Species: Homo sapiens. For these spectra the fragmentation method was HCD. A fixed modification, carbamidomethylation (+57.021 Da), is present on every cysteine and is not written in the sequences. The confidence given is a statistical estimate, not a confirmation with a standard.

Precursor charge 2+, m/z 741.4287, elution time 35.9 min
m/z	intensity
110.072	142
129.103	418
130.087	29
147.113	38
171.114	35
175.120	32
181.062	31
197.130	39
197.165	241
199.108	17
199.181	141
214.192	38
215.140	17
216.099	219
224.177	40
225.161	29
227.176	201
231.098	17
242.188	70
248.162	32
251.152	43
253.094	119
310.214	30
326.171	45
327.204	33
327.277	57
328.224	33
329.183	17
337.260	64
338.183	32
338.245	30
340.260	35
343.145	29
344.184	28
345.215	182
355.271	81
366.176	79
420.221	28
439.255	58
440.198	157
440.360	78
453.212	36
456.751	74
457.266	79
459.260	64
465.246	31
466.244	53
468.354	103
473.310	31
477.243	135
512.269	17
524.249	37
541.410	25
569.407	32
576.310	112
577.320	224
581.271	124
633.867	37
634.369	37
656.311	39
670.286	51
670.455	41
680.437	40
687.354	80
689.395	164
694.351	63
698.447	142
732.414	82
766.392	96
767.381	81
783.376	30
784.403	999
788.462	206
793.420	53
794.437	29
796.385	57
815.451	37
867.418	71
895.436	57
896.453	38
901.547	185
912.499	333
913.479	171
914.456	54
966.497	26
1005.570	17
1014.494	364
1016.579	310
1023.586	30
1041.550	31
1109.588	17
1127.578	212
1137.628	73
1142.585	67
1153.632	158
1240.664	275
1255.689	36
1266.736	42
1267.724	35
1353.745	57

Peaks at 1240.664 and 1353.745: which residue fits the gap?
The separation is 113.081, consistent with leucine or isoleucine (L/I) at residue mass 113.084.

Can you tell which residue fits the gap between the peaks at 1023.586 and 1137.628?
The peaks are 114.042 apart, matching asparagine (N) with residue mass 114.043.

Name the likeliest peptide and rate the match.
KILLTEPPMNPTK
How sure: 99%

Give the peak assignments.
ion	m/z
y1+	147.113
y2+	248.162
y3+	345.215
y4+	459.260
y6+	687.354
y6++	344.184
y7+	784.403
y9+	1014.494
y10+	1127.578
y11+	1240.664
y12+	1353.745
b2+	242.188
b3+	355.271
b4+	468.354
b5+	569.407
b6+	698.447
b9+	1023.586
b10+	1137.628
y1-H2O+	129.103
y1-NH3+	130.087
y3-H2O+	327.204
y7-H2O+	766.392
y7-NH3+	767.381
y8-H2O+	895.436
y10-H2O+	1109.588
b2-H2O+	224.177
b2-NH3+	225.161
b3-H2O+	337.260
b3-NH3+	338.245
b6-H2O+	680.437
b9-H2O+	1005.570
a2+	214.192
a3+	327.277
a4+	440.360
a5+	541.410
a6+	670.455
precursor-H2O++	732.414
LLT-H2O internal	310.214
LLT internal	328.224
ILL internal	340.260
PMN internal	343.145
PPMN internal	440.198
LLTE internal	457.266

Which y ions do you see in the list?
y1, y2, y3, y4, y6, y7, y9, y10, y11 and y12.

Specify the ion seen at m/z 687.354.
The ion observed at m/z 687.354 is y6+. It represents the last 6 residues (PMNPTK), charge 1+.

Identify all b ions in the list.
b2, b3, b4, b5, b6, b9 and b10.

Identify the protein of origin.
Actin-related protein 2 (ACTR2, P61160), residues 106 to 118.